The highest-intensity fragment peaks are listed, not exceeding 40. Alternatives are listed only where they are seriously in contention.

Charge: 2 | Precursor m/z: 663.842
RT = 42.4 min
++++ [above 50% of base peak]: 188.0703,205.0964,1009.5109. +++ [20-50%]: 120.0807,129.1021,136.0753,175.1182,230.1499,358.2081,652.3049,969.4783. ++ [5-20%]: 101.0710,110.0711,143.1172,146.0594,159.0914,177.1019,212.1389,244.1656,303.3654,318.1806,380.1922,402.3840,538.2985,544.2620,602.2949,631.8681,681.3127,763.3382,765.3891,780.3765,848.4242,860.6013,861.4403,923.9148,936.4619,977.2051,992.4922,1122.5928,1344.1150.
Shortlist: {"TKQPPGGASNALW": "90%"}
Chemical formula: C59H91N17O18; Theoretical neutral mass: 1325.6728 Da; Taxon: Schistosoma mansoni; Precursor neutral mass: 1325.669 Da
Ion assignments: 101.07 = immonium Q, 159.09 = immonium W, 205.10 = y1, 212.14 = b2-H2O, 230.15 = b2, 318.18 = y2, 358.21 = b3, 380.19 = internal-QPPG, 969.48 = y10, 1009.51 = b11, 1122.59 = b12

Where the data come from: Sampled organism(s): Schistosoma mansoni. Digested with trypsin. Spectra from Q Exactive HF.